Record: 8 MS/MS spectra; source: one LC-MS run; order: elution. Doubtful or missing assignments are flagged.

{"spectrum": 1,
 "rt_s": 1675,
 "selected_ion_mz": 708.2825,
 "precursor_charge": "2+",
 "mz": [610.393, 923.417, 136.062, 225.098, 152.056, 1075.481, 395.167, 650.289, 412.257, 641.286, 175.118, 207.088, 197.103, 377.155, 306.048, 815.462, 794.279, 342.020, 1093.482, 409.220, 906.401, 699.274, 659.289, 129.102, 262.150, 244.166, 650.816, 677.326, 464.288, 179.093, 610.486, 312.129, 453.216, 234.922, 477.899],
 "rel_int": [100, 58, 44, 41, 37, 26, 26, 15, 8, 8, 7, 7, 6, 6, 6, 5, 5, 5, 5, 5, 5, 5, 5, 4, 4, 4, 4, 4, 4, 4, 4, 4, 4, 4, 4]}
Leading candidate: HSST[+79.9663]PNSSEFSR, probability 95%
Marked peaks: 175.118: y1+; 197.103: a2+; 207.088: b2-H2O+; 225.098: b2+; 262.150: y2+; 312.129: b3+; 395.167: b4-H3PO4+; 409.220: y3+; 659.289: prec-H3PO4++; 699.274: prec-H2O++; 923.417: y8+; 1093.482: y10-H3PO4+

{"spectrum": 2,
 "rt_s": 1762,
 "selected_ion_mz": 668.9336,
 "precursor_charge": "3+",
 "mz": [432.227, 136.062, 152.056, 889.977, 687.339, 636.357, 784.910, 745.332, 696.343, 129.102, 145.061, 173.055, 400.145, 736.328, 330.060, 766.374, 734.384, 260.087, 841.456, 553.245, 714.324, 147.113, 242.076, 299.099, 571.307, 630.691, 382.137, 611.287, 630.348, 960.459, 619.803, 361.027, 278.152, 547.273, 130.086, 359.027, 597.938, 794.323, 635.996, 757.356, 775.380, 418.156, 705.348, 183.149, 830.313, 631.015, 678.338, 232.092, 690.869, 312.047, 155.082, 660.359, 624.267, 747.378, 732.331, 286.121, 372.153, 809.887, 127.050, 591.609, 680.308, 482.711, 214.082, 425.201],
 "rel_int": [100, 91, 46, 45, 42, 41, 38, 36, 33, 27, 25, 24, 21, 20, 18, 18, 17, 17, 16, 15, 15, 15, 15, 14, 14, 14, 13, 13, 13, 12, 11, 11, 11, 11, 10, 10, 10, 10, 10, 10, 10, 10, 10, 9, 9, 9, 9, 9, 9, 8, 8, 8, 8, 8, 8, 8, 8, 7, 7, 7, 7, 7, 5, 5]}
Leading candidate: DGSGTPSRHS[+79.9663]LSGSS[+79.9663]PGMK, probability 45%; alternatively DGSGTPSRHS[+79.9663]LSGS[+79.9663]SPGMK, probability 15%; alternatively DGSGTPS[+79.9663]RHSLSGSS[+79.9663]PGMK, probability 15%; alternatively DGSGTPSRHS[+79.9663]LS[+79.9663]GSSPGMK, probability 10%
The peaks do not settle the modification site.
Marked peaks, assuming the first: 129.102: y1-H2O+; 130.086: y1-NH3+; 145.061: a2+; 147.113: y1+; 173.055: b2+; 232.092: a3+; 242.076: b3-H2O+; 260.087: b3+; 278.152: y2+; 286.121: int PGM; 299.099: b4-H2O+; 400.145: b5-H2O+; 418.156: b5+; 432.227: y4+; 482.711: b10-H3PO4++; 611.287: b13-H3PO4++; 732.331: y8-H3PO4+; 745.332: y14-H3PO4++; 794.323: y14++; 830.313: y8+

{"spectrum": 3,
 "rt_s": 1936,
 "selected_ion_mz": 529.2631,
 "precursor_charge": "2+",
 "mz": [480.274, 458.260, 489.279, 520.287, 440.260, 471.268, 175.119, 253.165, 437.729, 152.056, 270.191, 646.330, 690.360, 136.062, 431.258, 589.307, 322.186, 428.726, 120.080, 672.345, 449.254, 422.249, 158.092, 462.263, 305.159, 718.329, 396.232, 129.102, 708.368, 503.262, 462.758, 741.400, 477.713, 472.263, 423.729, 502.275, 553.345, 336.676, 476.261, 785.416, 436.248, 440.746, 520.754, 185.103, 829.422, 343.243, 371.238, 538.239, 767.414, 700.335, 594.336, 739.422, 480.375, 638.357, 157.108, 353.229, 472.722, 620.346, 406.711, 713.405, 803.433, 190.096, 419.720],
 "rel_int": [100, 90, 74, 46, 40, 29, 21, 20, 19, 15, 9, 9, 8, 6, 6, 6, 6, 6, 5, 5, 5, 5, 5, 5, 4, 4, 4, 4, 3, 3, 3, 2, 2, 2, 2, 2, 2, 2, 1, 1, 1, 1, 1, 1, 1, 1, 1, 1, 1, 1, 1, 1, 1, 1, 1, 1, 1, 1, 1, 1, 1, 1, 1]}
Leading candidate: IRTS[+79.9663]PTFR, probability 99%
Marked peaks: 120.080: imm. F; 157.108: y1-H2O+; 158.092: y1-NH3+; 175.119: y1+; 253.165: b2-NH3+; 270.191: b2+; 305.159: y2-NH3+; 322.186: y2+; 343.243: a3+; 353.229: b3-H2O+; 371.238: b3+; 423.729: y7-H3PO4++; 440.260: b4-H3PO4+; 472.722: y7++; 480.274: prec-H3PO4++; 502.275: y4-H2O+; 503.262: y4-NH3+; 520.287: y4+; 520.754: prec-NH3++; 538.239: b4+; 589.307: y5-H3PO4+; 638.357: b6-H3PO4+; 690.360: y6-H3PO4+; 718.329: b6-H2O+; 785.416: b7-H3PO4+

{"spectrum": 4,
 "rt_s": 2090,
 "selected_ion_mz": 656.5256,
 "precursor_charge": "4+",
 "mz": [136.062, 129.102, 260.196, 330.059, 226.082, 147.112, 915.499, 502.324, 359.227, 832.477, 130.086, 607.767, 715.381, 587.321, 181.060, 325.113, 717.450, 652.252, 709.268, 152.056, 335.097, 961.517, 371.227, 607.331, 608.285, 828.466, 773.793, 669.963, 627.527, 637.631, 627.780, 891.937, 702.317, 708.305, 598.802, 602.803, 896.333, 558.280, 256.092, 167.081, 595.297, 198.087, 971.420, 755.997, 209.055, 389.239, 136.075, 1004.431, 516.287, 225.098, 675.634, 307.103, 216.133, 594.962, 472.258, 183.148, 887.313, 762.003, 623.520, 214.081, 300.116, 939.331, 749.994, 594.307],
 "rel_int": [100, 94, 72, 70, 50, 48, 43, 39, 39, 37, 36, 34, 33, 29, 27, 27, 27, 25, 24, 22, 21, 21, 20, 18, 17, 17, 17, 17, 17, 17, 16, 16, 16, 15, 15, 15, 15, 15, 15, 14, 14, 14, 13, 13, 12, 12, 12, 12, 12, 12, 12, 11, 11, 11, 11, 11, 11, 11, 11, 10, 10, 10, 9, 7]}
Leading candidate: QNGSNDSDRYS[+79.9663]DNEEDSKIELK, probability 30%; alternatively QNGSNDS[+79.9663]DRYSDNEEDSKIELK, probability 30%; alternatively QNGSNDSDRY[+79.9663]SDNEEDSKIELK, probability 20%; alternatively QNGS[+79.9663]NDSDRYSDNEEDSKIELK, probability 10%
The peaks do not settle the modification site.
Marked peaks, assuming the first: 129.102: y1-H2O+; 130.086: y1-NH3+; 136.075: imm. Y; 147.112: y1+; 225.098: b2-H2O+; 226.082: b2-NH3+; 260.196: y2+; 359.227: y6++; 371.227: y3-H2O+; 389.239: y3+; 472.258: y8-H2O++; 502.324: y4+; 602.803: y10++; 669.963: y16+++; 708.305: y17+++; 717.450: y6+; 832.477: y7+; 887.313: b15-H2O++; 961.517: y8+; 1004.431: y16++

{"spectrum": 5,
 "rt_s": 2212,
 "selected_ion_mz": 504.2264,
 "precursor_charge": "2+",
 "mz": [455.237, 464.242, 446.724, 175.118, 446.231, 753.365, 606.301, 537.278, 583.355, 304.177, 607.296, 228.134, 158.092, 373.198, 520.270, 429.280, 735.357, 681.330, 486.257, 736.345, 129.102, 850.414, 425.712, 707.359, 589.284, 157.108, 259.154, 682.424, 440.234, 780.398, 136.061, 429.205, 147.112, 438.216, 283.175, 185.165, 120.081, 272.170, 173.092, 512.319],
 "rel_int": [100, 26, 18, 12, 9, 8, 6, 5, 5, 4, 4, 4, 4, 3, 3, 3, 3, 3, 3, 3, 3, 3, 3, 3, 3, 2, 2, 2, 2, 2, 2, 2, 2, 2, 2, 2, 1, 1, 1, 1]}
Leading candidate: RFS[+79.9663]FSQR, probability 95%
Marked peaks: 120.081: imm. F; 157.108: y1-H2O+; 158.092: y1-NH3+; 175.118: y1+; 304.177: b2+; 373.198: b3-H3PO4+; 455.237: prec-H3PO4++; 520.270: b4-H3PO4+; 537.278: y4+; 606.301: y5-H3PO4+; 607.296: b5-H3PO4+; 735.357: b6-H3PO4+; 753.365: y6-H3PO4+

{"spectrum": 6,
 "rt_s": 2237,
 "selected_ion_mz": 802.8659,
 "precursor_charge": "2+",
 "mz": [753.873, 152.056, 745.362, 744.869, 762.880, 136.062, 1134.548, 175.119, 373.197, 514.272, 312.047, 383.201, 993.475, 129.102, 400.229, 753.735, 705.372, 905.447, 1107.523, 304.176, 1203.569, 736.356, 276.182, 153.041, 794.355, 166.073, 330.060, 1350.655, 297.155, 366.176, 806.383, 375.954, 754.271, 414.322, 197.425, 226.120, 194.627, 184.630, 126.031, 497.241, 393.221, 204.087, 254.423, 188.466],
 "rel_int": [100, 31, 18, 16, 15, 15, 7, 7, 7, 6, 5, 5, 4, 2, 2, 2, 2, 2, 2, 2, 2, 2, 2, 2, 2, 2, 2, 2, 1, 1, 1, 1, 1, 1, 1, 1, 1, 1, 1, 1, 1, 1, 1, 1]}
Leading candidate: RFS[+79.9663]GTAVYENPQR, probability 98%
Marked peaks: 175.119: y1+; 226.120: int PQ; 276.182: a2+; 304.176: b2+; 373.197: b3-H3PO4+; 383.201: y3-NH3+; 400.229: y3+; 497.241: y4-NH3+; 514.272: y4+; 753.873: prec-H3PO4++; 794.355: prec-NH3++; 806.383: y6+; 905.447: y7+; 993.475: b9-H3PO4+; 1107.523: b10-H3PO4+; 1134.548: y10+; 1203.569: y11-H3PO4+; 1350.655: y12-H3PO4+

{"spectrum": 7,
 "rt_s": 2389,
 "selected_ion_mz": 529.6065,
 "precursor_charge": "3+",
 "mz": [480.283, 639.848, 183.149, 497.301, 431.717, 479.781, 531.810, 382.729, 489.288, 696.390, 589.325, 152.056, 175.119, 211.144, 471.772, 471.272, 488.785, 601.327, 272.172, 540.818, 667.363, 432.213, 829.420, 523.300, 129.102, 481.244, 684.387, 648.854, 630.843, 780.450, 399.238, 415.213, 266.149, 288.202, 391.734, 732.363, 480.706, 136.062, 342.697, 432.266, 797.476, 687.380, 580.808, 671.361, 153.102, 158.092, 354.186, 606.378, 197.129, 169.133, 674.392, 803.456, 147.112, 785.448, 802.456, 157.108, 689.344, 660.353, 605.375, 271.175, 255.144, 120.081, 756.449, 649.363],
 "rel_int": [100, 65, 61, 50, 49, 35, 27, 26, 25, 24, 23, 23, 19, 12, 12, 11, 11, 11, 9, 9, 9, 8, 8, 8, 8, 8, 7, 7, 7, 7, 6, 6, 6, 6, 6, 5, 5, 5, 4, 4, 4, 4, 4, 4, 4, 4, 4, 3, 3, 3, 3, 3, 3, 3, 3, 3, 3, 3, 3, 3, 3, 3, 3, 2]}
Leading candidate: unidentified

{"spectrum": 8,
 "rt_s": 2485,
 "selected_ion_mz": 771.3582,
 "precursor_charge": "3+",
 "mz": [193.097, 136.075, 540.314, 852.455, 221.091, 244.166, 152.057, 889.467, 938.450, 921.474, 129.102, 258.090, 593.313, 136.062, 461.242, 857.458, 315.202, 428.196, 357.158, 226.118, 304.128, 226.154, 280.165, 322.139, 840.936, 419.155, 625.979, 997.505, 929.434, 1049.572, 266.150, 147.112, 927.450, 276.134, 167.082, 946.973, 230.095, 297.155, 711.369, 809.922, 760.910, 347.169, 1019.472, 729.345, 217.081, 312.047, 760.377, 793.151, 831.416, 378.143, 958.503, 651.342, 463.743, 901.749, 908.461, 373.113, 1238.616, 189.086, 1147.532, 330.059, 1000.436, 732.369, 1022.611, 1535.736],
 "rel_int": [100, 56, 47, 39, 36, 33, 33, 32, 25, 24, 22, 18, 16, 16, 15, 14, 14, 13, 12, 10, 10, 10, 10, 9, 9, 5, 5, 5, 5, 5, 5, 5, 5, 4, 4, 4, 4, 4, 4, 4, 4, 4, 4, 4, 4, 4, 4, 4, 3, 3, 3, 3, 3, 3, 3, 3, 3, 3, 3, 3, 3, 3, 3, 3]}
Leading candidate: GYTDPC[+57.0215]VATSLKS[+79.9663]PSQPQAPK, probability 99%
Marked peaks: 129.102: y1-H2O+; 136.075: imm. Y; 147.112: y1+; 189.086: int TS; 193.097: a2+; 217.081: int TD; 221.091: b2+; 226.118: int QP; 226.154: y2-H2O+; 230.095: int PC[+57.0215]-CO; 244.166: y2+; 258.090: int PC[+57.0215]; 297.155: int PQA; 304.128: b3-H2O+; 315.202: y3+; 322.139: b3+; 357.158: int PC[+57.0215]V; 419.155: b4-H2O+; 428.196: int PC[+57.0215]VA; 461.242: y9-H3PO4++; 540.314: y5+; 651.342: y6-NH3+; 760.377: y14++; 840.936: y16-H3PO4++; 852.455: y8+; 889.467: y17-H3PO4++; 921.474: y9-H3PO4+; 938.450: y17++; 946.973: y18-H3PO4++; 997.505: y19-H3PO4++; 1049.572: y10-H3PO4+

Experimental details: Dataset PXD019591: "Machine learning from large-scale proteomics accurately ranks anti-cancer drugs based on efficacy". This sample is of Homo sapiens origin. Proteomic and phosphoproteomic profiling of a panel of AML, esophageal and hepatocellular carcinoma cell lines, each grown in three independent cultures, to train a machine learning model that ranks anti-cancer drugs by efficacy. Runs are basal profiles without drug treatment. Recorded for this sample: material: cancer cell line. Digested with trypsin. Fragment spectra were generated by HCD and measured on Q Exactive Plus.